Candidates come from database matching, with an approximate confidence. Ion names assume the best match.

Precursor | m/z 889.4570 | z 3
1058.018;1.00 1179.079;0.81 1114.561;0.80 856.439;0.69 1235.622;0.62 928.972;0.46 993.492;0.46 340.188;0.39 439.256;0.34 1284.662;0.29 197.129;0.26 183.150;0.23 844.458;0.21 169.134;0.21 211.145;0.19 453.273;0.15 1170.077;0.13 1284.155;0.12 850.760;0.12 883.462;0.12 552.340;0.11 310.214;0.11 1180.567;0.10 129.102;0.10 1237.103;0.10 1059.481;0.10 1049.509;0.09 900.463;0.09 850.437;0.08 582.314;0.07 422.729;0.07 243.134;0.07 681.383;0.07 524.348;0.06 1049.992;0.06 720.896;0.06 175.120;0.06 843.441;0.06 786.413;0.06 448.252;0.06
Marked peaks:
m/z 175.120: y1
m/z 448.252: y4
m/z 844.458: y8
m/z 422.729: y8++
m/z 720.896: y13++
m/z 786.413: y14++
m/z 843.441: y15++
m/z 900.463: y16++
m/z 928.972: y17++
m/z 993.492: y18++
m/z 1058.018: y19++
m/z 1114.561: y20++
m/z 1179.079: y21++
m/z 1235.622: y22++
m/z 1284.155: y23++
m/z 856.439: y23+++
m/z 197.129: b2
m/z 310.214: b3
m/z 439.256: b4
m/z 552.340: b5
m/z 681.383: b6
m/z 1049.509: y19-NH3++
m/z 1170.077: y21-H2O++
m/z 169.134: a2
m/z 524.348: a5
m/z 883.462: p-H2O+++
m/z 183.150: int. PL-CO
m/z 211.145: int. PL
m/z 243.134: int. LE
m/z 340.188: int. PLE
m/z 453.273: int. PLEI
m/z 582.314: int. PLEIE
m/z 1284.662: y23++ 13C
Candidate peptides:
1. VPLEIEEGNNMRPELTPAVETTAR (prob. 99%)
Molecular formula: C113H188N32O40S | Error: +4.1 ppm | Intensity explained: 93% | Bond coverage: 14 of 23 | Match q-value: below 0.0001 | Organism: Methanococcus maripaludis | Precursor neutral mass: 2665.349 Da | Residues whose order the peaks leave open: R12-T16, P17-E20, T21-A23

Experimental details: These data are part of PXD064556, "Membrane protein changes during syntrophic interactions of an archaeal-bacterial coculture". The study covers Nitratidesulfovibrio vulgaris str. Hildenborough and Methanococcus maripaludis S2. The sample: treatment: monoculture; material: whole cells; medium: CCMA medium, anaerobic, 37 °C; time: stationary phase. Enzymatic digestion was performed using trypsin. Precursors were fragmented using HCD; instrument: Orbitrap Exploris 480.